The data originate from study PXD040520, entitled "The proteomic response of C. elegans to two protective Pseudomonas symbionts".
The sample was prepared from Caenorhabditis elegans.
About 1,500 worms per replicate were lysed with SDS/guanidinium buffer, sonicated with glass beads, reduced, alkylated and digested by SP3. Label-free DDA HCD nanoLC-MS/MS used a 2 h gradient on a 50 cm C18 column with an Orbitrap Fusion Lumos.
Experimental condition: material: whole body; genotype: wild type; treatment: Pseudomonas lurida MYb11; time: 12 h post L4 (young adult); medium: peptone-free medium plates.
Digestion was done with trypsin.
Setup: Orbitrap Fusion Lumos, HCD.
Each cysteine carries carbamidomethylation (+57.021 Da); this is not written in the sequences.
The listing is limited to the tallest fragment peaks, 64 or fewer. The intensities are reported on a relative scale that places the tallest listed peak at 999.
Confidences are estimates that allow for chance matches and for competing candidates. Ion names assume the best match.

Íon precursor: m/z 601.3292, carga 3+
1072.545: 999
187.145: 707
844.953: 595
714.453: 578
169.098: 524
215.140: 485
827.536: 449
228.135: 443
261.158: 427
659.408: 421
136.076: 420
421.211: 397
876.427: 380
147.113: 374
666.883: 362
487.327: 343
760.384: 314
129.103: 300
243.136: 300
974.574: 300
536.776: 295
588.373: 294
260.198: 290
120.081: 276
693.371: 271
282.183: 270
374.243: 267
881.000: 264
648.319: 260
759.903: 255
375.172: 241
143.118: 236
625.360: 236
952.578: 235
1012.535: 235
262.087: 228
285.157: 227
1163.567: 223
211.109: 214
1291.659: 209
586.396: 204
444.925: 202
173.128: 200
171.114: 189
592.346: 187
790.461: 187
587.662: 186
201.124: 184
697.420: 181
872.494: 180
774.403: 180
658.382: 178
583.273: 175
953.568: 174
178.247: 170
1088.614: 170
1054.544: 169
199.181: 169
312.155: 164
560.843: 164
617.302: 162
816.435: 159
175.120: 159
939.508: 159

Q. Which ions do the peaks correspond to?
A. y1-H2O (129.103) | a2 (143.118) | y1 (147.113) | b2 (171.114) | y2 (261.158) | internal GIN (285.157) | y3 (374.243) | y4 (487.327) | y5 (588.373) | y6 (659.408) | y13++ (759.903) | y7 (790.461) | y14++ (816.435) | y15++ (844.953) | b9 (1012.535) | y10 (1163.567) | y11 (1291.659)

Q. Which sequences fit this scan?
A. IGINLKDEEMATLLNK
Probability correct: 99%
Other contenders: none

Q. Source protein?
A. Phenylalanine--tRNA ligase beta subunit (fars-3, Q19713), residues 320 to 335.

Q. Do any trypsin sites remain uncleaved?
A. 1, after K6.

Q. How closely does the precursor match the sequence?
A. m/z (calc) = 601.3291; error = +0.1 ppm.

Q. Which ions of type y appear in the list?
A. y1, y2, y3, y4, y5, y6, y7, y10, y11, y13, y14 and y15.